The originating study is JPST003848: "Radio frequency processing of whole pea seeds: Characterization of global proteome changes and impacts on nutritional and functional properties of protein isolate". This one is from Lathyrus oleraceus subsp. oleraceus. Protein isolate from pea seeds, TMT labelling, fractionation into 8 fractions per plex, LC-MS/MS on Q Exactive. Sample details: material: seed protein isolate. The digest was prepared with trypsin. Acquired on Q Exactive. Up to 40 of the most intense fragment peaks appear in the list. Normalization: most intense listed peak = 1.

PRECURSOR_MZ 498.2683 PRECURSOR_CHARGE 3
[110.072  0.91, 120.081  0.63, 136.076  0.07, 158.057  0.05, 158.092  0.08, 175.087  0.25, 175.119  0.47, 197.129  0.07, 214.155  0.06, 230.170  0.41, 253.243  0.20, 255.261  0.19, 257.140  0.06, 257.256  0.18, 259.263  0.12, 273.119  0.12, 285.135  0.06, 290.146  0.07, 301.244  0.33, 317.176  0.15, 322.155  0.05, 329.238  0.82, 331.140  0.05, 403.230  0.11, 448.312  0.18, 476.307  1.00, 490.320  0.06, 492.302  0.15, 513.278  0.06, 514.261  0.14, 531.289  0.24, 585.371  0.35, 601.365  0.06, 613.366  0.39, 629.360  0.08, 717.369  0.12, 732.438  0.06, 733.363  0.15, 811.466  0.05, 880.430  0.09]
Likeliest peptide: (+229.16)-VFHFW(+15.99)QIDR
Chance of being right: 75%
Observed mass: 1491.783 Da
Matched peaks:
[110.072  0.91 <immonium H>, 120.081  0.63 <immonium F>, 136.076  0.07 <unknown>, 158.057  0.05 <unknown>, 158.092  0.08 <y1-NH3>, 175.087  0.25 <unknown>, 175.119  0.47 <y1>, 197.129  0.07 <unknown>, 214.155  0.06 <unknown>, 230.170  0.41 <whole tag>, 253.243  0.20 <unknown>, 255.261  0.19 <unknown>, 257.140  0.06 <y4-H2O++>, 257.256  0.18 <unknown>, 259.263  0.12 <unknown>, 273.119  0.12 <y2-NH3>, 285.135  0.06 <internal FH>, 290.146  0.07 <y2>, 301.244  0.33 <a1>, 317.176  0.15 <unknown>, 322.155  0.05 <unknown>, 329.238  0.82 <b1>, 331.140  0.05 <internal W(+15.99)Q>, 403.230  0.11 <y3>, 448.312  0.18 <a2>, 476.307  1.00 <b2>, 490.320  0.06 <unknown>, 492.302  0.15 <unknown>, 513.278  0.06 <y4-H2O>, 514.261  0.14 <y4-NH3>, 531.289  0.24 <y4>, 585.371  0.35 <a3>, 601.365  0.06 <unknown>, 613.366  0.39 <b3>, 629.360  0.08 <unknown>, 717.369  0.12 <unknown>, 732.438  0.06 <unknown>, 733.363  0.15 <y5>, 811.466  0.05 <unknown>, 880.430  0.09 <y6>]